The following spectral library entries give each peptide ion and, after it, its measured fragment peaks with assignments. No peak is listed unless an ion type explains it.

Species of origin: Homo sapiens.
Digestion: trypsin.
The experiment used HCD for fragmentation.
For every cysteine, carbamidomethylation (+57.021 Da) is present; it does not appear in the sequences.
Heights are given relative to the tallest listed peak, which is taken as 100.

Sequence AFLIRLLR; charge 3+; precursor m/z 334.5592
112.087	1	R-NH3 immonium
120.082	50	F immonium
158.094	1	y1-NH3
175.120	15	y1
191.119	33	a2
219.114	5	b2
233.165	6	int FL-CO
261.161	2	int FL
271.176	2	y2-NH3
279.198	2	y4^2
383.770	3	y6-NH3^2
392.283	100	y6^2
401.288	3	y3
457.301	1	y7-NH3^2
465.818	48	y7^2
496.363	2	int LIRL
540.365	11	y4-NH3
653.445	11	y5-NH3
766.533	2	y6-NH3
Reliability: 99%